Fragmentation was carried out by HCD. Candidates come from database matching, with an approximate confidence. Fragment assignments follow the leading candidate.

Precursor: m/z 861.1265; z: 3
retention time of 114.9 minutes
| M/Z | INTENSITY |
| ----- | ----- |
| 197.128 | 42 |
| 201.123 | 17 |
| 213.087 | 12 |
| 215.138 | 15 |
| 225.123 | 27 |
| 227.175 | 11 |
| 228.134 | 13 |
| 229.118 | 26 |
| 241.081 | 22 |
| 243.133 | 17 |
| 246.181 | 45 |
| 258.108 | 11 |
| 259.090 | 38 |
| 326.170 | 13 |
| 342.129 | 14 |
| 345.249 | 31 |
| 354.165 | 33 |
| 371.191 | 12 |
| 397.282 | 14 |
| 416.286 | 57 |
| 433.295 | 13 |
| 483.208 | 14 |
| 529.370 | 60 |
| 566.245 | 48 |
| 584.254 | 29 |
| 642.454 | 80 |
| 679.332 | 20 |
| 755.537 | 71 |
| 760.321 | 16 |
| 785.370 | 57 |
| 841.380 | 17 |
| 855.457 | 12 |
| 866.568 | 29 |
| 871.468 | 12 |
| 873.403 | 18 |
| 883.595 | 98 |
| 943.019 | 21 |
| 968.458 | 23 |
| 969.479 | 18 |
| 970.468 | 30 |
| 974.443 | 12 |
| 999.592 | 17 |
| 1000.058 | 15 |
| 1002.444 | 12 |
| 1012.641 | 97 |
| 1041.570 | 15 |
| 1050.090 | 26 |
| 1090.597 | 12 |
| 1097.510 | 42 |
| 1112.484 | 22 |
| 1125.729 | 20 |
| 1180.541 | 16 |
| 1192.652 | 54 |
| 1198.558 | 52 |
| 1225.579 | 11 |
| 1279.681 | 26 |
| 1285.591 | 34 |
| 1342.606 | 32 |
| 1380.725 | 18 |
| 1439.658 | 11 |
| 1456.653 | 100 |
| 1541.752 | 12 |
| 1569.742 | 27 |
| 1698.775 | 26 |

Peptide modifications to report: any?
Yes: cyclisation to pyroglutamate on the N-terminus.

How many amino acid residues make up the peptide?
23 residues.

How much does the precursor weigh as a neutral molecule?
Take the m/z, subtract 1.00728, multiply what remains by 3, and you get 2580.358 Da.

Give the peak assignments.
246.181: y2 +VK; 345.249: y3 +V; 416.286: y4 +A; 529.370: y5 +L; 642.454: y6 +L; 755.537: y7 +L; 883.595: y8 +Q; 1012.641: y9 +E; 1125.729: y10 +L; 943.019: y17^2+; 1050.090: y19^2+ +TI; 225.123: b2 +(pyro)-QI; 354.165: b3 +E; 483.208: b4 +E; 584.254: b5 +T; 968.458: b8 +IDR; 1097.510: b9 +E; 1198.558: b10 +T; 1285.591: b11 +S; 1342.606: b12 +G; 1456.653: b13 +N; 1569.742: b14 +L; 785.370: b14^2+; 1698.775: b15 +E; 970.468: b17^2+ +QL; 866.568: y8-NH3; 1041.570: y19-NH3^2+; 566.245: b5-H2O; 679.332: b6-H2O; 1180.541: b10-H2O; 841.380: b15-NH3^2+; 197.128: a2; 326.170: a3; 1541.752: a14; 855.457: p-NH3^3+; 201.123: ID-CO internal; 215.138: TI internal; 227.175: LL internal; 228.134: NL internal; 229.118: ID internal; 241.081: EE-H2O internal; 243.133: IE internal; 258.108: EQ internal; 259.090: EE internal; 371.191: LEQ internal; 397.282: LLAV internal

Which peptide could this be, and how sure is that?
(pyro)-QIEETIDRETSGNLEQLLLAVVK
Confidence in the match: 0.99

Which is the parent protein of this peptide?
Annexin A5 (ANXA5, P08758), residues 220 to 242.

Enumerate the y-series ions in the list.
y2, y3, y4, y5, y6, y7, y8, y9, y10, y17 and y19.

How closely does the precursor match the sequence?
The m/z calculates to 861.1288, so the error is -2.7 ppm.